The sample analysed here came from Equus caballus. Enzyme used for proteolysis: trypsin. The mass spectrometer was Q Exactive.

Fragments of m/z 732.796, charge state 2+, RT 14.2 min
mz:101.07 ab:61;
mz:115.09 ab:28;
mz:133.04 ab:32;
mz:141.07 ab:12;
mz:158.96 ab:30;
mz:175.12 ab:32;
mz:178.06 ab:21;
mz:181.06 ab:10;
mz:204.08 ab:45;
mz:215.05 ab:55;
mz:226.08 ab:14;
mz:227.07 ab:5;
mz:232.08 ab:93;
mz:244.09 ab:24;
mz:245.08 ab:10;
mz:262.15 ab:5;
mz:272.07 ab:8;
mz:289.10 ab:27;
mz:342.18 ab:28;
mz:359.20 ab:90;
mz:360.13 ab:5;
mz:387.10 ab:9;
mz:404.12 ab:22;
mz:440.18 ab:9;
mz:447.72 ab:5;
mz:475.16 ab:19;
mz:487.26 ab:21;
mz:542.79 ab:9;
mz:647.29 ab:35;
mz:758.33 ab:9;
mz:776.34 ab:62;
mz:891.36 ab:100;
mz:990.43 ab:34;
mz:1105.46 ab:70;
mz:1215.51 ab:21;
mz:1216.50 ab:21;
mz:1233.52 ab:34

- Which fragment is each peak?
  - 175.12: y1 +R
- 262.15: y2 +S
- 359.20: y3 +P
- 487.26: y4 +Q
- 647.29: y5 +C[Carbamidomethyl]
- 776.34: y6 +E
- 891.36: y7 +D
- 990.43: y8 +V
- 1105.46: y9 +D
- 1233.52: y10 +Q
- 232.08: b2 +AC[Carbamidomethyl]
- 360.13: b3 +Q
- 475.16: b4 +D
- 342.18: y3-NH3
- 758.33: y6-H2O
- 1215.51: y10-H2O
- 1216.50: y10-NH3
- 204.08: a2
- 227.07: int DE-H2O
- 244.09: int QD
- 245.08: int DE
- 289.10: int C[Carbamidomethyl]Q
- 404.12: int C[Carbamidomethyl]QD
- 101.07: imm Q
- 133.04: imm C(cam)

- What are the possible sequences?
  AC[Carbamidomethyl]QDVDEC[Carbamidomethyl]QPSR
ID confidence: 99%